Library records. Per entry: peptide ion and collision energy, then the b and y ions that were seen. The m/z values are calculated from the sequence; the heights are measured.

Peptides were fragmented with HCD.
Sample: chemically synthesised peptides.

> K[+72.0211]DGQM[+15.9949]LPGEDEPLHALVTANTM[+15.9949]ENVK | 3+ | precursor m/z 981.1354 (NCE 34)
147.113 55 y1
316.150 54 b2
360.224 24 y3
373.172 23 b3
489.267 18 y4
501.230 29 b4
636.302 10 y5
648.266 33 b5
722.367 10 y13++
737.350 10 y6
761.350 23 b6
851.393 33 y7
922.430 20 y8
1010.488 20 b18++
1023.478 64 y9
1042.502 10 y19++
1091.028 100 y20++
1122.546 39 y10
1147.570 39 y21++
1235.630 37 y11
1306.667 35 y12
1443.726 13 y13

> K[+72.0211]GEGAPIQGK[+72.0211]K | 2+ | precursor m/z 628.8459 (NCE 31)
147.113 55 y1
258.145 69 b2
347.229 6 y2
387.187 37 b3
404.250 38 y3
444.209 8 b4
500.277 12 y9++
532.309 10 y4
555.793 4 b10++
612.299 42 b6
725.383 11 b7
742.446 100 y6
813.483 5 y7
853.441 3 b8
870.504 43 y8
999.547 17 y9
1056.568 26 y10

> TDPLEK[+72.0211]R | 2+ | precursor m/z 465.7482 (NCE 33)
175.119 32 y1
217.082 27 b2
309.184 2 y4++
314.135 1 b3
357.711 100 y5++
375.235 29 y2
504.278 63 y3
617.362 72 y4
714.414 99 y5
829.441 2 y6

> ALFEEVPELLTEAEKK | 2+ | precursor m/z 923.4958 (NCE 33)
147.113 5 y1
185.128 13 b2
275.208 4 y2
332.197 10 b3
404.250 2 y3
461.239 14 b4
475.287 9 y4
579.324 5 y10++
590.282 12 b5
604.330 4 y5
689.350 3 b6
705.378 10 y6
818.462 6 y7
915.446 1 b8
931.546 5 y8
1060.589 2 y9
1157.641 100 y10
1256.710 13 y11
1385.752 9 y12
1514.795 5 y13
1661.863 2 y14

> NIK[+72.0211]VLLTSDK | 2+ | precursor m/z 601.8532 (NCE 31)
147.113 23 y1
228.134 27 b2
262.140 13 y2
349.172 21 y3
428.250 48 b3
450.219 42 y4
471.287 1 b8++
527.319 11 b4
544.832 4 y9++
563.304 34 y5
676.388 66 y6
753.487 1 b6
775.456 75 y7
941.567 1 b8
975.572 100 y8
1088.656 1 y9

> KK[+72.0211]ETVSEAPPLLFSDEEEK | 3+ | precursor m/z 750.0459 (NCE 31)
147.113 47 y1
203.103 18 y3++
276.155 20 y2
329.218 3 b2
405.198 9 y3
442.188 7 y7++
473.248 13 b8++
521.774 11 b9++
534.241 21 y4
555.272 8 y9++
603.798 15 y10++
649.268 8 y5
652.324 100 y11++
658.377 16 b5
687.843 6 y12++
736.300 17 y6
745.409 9 b6
845.415 11 y15++
874.452 27 b7
883.368 51 y7
945.489 73 b8
960.460 10 y17++
996.452 35 y8
1109.536 15 y9
1206.589 25 y10
1303.642 30 y11
1365.762 2 b12

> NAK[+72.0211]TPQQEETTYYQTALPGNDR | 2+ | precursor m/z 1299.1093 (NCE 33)
175.119 31 y1
386.203 24 b3
558.263 100 y5
671.347 14 y6
843.432 18 y8
1134.554 19 y10
1297.617 17 y11